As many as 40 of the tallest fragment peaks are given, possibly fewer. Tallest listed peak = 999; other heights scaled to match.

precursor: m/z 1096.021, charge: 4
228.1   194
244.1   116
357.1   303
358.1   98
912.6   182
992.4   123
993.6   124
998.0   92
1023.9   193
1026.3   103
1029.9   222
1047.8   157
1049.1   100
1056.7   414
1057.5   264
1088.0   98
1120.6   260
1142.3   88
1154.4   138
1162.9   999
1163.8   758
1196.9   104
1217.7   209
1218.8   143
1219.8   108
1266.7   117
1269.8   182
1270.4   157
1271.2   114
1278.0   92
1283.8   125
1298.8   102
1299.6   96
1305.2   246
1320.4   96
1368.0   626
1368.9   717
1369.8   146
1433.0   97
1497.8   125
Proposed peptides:
* LNEIDFYEAFM[+15.9949]EEPVTIPDKPNSEEEIVNFVEEHRR [fairly confident, 90%]
PTMs: oxidation on M11 | Monoisotopic mass: 4380.0532 Da | Explained intensity: 43% | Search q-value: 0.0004 | Protein match: Calsequestrin-1 (CASQ1, P31415) | Measured neutral mass: 4380.055 Da | Residues whose order the peaks leave open: L1-N2, I4-D5, Y7-E13, P14-V15, T16-I17, P18-D19, K20-N22, S23-E26, I27-R36
Assignments: 1298.8 [y10+], 1056.7 [y17++], 1162.9 [y19++], 1269.8 [y21++], 1368.0 [y23++], 1217.7 [y30+++], 1266.7 [y31+++], 228.1 [b2+], 357.1 [b3+], 1305.2 [b22++], 992.4 [y16++ or y25-H2O+++], 358.1 [b3+ isotope], 1299.6 [y10+ isotope]

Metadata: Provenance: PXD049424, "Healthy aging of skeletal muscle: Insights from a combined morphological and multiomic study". Species sampled: Homo sapiens. Conditions of this sample: material: skeletal muscle biopsy; clinical group: healthy (no neuromuscular disorder); extract: whole tissue protein lysate, tryptic digest. Proteolysis was carried out with trypsin. MS2 spectra: HCD, acquired on Orbitrap Fusion Lumos. Fragment tolerance: 0.5 m/z.